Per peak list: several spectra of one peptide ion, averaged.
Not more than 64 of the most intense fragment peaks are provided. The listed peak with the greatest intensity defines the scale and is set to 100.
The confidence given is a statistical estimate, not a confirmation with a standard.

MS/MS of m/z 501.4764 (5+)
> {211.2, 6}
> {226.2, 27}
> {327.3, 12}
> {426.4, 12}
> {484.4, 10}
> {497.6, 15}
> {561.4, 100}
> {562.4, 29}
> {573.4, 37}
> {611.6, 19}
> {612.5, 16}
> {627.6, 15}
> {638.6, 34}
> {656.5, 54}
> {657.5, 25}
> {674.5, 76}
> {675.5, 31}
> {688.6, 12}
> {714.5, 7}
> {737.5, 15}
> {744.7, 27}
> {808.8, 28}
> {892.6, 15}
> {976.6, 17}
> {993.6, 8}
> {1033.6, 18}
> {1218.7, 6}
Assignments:
561.4	y5
892.6	y8
993.6	y9
497.6	y9++
1218.7	y11
744.7	y13++
808.8	y14++
226.2	b2
573.4	b5
674.5	b6
737.5	y7-H2O
976.6	y9-NH3
656.5	b6-H2O
562.4	y5 isotope
675.5	b6 isotope
Best candidate: KPVFTTVDQLRPQTHGHTLTAR
Probability correct: 90%
PTMs: none
Explained intensity: 72%
Bond coverage: 9 of 21
Order not fixed by the main ion series: K1-P2, V3-T5, V7-D8, L10-R11, P12-Q13, H15-H17, T18-R22

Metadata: Sampled organism(s): Zea mays. Fragmentation | HCD. Fragment m/z values are accurate only to about 0.5.